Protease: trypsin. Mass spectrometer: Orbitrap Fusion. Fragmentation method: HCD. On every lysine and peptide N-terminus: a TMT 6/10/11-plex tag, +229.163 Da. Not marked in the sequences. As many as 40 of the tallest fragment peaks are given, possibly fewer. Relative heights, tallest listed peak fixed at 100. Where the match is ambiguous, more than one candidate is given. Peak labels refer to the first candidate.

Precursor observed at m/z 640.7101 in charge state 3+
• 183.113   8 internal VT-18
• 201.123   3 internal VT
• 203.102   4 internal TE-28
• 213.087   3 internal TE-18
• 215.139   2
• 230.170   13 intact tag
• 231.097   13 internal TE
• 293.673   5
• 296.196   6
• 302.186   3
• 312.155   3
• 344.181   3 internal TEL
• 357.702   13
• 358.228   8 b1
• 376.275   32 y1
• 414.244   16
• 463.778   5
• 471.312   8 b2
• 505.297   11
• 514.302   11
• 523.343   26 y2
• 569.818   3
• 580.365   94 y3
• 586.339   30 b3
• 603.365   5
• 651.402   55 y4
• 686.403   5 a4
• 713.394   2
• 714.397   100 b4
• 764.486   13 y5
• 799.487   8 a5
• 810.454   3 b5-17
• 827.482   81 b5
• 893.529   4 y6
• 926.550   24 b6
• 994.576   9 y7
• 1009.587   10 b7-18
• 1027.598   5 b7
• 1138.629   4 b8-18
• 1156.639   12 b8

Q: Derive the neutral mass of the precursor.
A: 1919.108 Da, from (m/z − 1.00728) × 3.

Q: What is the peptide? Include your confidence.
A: QLDQLVTELAGFK
ID confidence: 0.99
Competing matches: none

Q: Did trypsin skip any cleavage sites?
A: No.